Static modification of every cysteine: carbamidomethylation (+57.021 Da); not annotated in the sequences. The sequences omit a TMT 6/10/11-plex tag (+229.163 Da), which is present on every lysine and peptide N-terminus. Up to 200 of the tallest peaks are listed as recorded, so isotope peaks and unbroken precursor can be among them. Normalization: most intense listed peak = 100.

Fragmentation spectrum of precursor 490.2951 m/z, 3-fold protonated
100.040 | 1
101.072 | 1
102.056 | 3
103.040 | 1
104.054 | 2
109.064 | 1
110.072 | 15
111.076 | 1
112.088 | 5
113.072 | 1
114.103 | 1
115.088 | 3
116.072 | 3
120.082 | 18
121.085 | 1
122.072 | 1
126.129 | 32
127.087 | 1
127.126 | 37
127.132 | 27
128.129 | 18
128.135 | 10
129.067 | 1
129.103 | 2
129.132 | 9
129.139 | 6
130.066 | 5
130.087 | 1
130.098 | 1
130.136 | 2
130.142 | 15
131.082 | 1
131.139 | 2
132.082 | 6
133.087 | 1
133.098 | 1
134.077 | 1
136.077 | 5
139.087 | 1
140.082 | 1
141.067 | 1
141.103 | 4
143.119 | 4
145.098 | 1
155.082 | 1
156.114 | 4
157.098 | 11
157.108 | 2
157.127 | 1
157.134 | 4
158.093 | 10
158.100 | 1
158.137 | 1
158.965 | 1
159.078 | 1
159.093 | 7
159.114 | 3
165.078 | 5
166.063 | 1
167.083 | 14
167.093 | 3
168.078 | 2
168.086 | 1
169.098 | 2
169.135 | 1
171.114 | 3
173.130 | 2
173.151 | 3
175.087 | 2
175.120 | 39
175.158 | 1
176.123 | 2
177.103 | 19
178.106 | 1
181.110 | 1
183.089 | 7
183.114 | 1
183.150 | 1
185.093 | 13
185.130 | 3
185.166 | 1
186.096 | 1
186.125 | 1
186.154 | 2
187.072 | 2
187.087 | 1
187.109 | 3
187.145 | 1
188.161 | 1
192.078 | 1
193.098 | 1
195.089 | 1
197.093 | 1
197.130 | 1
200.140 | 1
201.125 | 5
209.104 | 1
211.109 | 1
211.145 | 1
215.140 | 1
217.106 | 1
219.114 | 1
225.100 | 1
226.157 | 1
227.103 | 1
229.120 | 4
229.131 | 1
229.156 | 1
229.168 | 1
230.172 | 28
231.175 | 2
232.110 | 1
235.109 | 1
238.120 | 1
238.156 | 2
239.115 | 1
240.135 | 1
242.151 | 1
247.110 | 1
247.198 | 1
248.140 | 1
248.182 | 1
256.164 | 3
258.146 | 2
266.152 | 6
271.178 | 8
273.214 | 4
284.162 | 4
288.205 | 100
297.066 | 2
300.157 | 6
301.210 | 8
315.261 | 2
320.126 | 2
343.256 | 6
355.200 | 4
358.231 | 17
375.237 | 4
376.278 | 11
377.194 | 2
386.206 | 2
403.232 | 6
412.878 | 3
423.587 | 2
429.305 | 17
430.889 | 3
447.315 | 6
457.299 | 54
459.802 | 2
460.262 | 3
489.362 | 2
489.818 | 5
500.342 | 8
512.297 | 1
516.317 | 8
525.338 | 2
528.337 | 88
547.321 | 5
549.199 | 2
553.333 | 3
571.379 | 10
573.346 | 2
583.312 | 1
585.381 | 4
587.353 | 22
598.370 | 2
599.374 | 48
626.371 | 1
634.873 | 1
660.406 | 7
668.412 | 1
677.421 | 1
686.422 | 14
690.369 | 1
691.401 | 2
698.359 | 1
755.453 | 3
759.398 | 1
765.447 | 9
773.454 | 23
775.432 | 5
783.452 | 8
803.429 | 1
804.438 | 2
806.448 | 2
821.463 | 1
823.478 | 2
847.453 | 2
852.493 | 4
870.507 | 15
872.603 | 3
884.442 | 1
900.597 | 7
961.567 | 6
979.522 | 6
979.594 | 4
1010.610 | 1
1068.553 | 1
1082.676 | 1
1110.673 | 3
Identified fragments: 175.12: y1, 288.21: y2, 403.23: y3, 516.32: y4, 587.35: y5, 686.42: y6, 773.45: y7, 870.51: y8, 301.21: b1, 358.23: b2, 457.30: b3, 528.34: b4, 599.37: b5, 783.45: b7, 157.11: y1-H2O, 158.09: y1-NH3, 271.18: y2-NH3, 386.21: y3-NH3, 668.41: y6-H2O, 852.49: y8-H2O, 547.32: y11-H2O(2+), 765.45: b7-H2O, 273.21: a1, 429.31: a3, 500.34: a4, 571.38: a5, 129.10: internal GV-CO, 141.10: internal AP-CO, 143.12: internal VA-CO, 157.10: internal GV, 157.13: internal AL-CO, 159.11: internal SV-CO, 167.08: internal PS-H2O, 169.10: internal AP, 171.11: internal VA, 185.09: internal PS, 185.13: internal AL, 187.11: internal SV, 201.13: internal LD-CO, 229.12: internal LD, 240.14: internal AAP, 242.15: internal VAA, 258.15: internal SVA, 266.15: internal PSV-H2O, 284.16: internal PSV, 300.16: internal ALD, 355.20: internal APSV, 583.31: internal PSVALD, 112.09: R-NH3 immonium, 230.17: tag ion, 126.13: tag reporter, 127.13: tag reporter, 127.13: tag reporter, 128.13: tag reporter, 128.14: tag reporter, 129.13: tag reporter, 129.14: tag reporter, 130.14: tag reporter, 130.14: tag reporter, 131.14: tag reporter, 158.14: internal AL-CO iso1, 168.09: internal PS-H2O iso1, 176.12: y1 iso1, 186.10: internal PS iso1, 231.18: tag ion iso1
Likeliest peptide: AGVAAPSVALDIR [about even, 50%]; or AGVAAPSVAIDIR [about even, 50%]
The sequence fits with Ile and with Leu.

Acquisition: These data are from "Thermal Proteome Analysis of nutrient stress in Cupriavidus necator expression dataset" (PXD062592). Taxonomy: Cupriavidus necator H16. Protease used: trypsin. Spectrometer: Q Exactive. Fragment peaks have been charge-reduced to 1+ wherever their charge could be determined.